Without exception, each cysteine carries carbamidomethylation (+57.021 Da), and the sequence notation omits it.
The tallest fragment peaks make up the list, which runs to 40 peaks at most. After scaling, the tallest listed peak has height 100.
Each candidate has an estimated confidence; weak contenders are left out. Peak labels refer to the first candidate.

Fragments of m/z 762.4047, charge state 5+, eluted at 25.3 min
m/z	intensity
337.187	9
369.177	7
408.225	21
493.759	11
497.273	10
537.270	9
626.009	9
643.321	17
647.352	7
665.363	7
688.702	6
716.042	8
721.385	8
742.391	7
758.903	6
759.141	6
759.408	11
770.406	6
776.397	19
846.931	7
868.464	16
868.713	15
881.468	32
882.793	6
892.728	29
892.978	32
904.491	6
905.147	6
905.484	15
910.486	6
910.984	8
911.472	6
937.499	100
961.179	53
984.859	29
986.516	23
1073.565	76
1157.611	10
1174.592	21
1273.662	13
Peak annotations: nothing assigned
Putative peptide: unidentified
Observed mass: 3806.987 Da

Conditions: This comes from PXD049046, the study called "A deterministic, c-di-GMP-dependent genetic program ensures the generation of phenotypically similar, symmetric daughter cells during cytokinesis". The sample under study is from Myxococcus xanthus. Sample conditions: material: cells; treatment: biotin 100 µM and cephalexin 35 µg/ml; time: 4 h; medium: 1% CTT liquid medium; extract: streptavidin enrichment of biotinylated proteins, on-bead tryptic digest. The sample was digested using trypsin. Mass spectrometer Orbitrap Exploris 480, fragmentation HCD.